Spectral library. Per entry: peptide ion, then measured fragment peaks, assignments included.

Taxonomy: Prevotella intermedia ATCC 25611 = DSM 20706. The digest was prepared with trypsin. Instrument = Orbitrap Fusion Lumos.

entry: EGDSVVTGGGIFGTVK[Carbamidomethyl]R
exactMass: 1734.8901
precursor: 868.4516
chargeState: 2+
M/Z,RA,label
1347.773,5,y13
1248.705,59,y12
1236.619,4,
1232.691,3,
1230.699,3,y12-H2O
1149.637,100,y11
1132.618,5,y11-NH3
1131.627,4,y11-H2O
1105.616,4,
1048.589,60,y10
1031.564,2,y10-NH3
1022.486,2,
1016.463,2,
991.568,19,y9
934.545,9,y8
877.526,4,y7
859.943,2,parent-NH3++
764.441,19,y6
670.304,3,b7-H2O
652.293,2,
624.851,2,y12++
617.373,11,y5
587.267,4,b6
575.323,4,y11++
571.233,2,
569.256,4,b6-H2O
560.352,3,y4
541.261,3,
524.234,2,
488.199,11,b5
470.188,22,b5-H2O
460.204,13,a5
459.304,4,y3
452.178,12,
443.178,5,
442.193,13,
425.166,3,
424.183,13,
401.167,2,
389.130,9,b4
371.120,18,b4-H2O
360.236,6,y2
359.156,2,GDSV internal
356.145,4,
355.161,2,
353.109,10,
343.125,4,
341.146,4,
313.150,2,
302.098,9,b3
298.140,3,
286.176,2,SVV internal
284.088,7,b3-H2O
281.113,3,
260.087,3,GDS internal
242.077,2,GDS-H2O internal
241.093,2,
229.118,4,
203.066,4,DS internal
201.123,5,VT internal
187.108,4,SV internal
178.247,4,
175.119,8,y1
169.061,2,b2-H2O
END
Est. probability: 90%